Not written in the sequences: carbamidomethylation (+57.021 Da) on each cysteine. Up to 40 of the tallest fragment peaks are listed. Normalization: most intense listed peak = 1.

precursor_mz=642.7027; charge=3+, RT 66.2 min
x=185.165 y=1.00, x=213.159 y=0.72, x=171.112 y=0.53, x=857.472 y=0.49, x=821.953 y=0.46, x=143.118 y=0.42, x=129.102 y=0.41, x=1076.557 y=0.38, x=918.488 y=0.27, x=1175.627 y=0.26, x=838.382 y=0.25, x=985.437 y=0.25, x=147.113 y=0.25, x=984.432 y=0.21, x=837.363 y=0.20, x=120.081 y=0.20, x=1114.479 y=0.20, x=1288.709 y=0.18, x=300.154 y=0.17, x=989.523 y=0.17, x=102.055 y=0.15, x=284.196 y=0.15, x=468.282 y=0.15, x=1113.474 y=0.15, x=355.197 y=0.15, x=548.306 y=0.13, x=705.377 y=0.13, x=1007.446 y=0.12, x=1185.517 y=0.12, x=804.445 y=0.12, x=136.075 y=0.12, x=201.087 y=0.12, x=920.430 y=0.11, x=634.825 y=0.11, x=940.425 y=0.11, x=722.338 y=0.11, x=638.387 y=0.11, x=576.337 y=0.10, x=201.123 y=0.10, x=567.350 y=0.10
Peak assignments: 147.113: y1 +K; 576.337: y5; 804.445: y7 +EV; 918.488: y9 +GG; 989.523: y10 +A; 1076.557: y11 +S; 1175.627: y12 +V; 1288.709: y13 +I; 821.953: y17(2+); 548.306: y17(3+); 857.472: y18(2+) +A; 213.159: b2 +VI; 284.196: b3 +A; 638.387: b7; 129.102: y1-H2O; 185.165: a2; 201.123: internal TV; 355.197: internal PGTV; 468.282: internal PGTVI; 567.350: internal PGTVIV; 102.055: imm(E)
Top hit: VIAPGTVIVSAGGEVSDVKK (confidence 0.98)
Modified residues: none
Elemental formula: C85H148N22O28
Calculated monoisotopic mass: 1925.0833 Da
Error: +1.5 ppm
Backbone bonds with an ion: 10 of 19
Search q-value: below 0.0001
Probable co-eluting peptide: VAEFDDALM[Oxidation]EK (2+, m/z 642.29): 171.112: b2; 300.154: b3; 722.338: y6; 837.363: y7; 984.432: y8; 1113.474: y9

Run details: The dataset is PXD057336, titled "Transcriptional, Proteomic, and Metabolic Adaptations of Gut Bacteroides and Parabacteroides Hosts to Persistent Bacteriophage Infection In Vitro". The digest was prepared with trypsin. Instrument used: Orbitrap Exploris 480. Fragmentation used: HCD.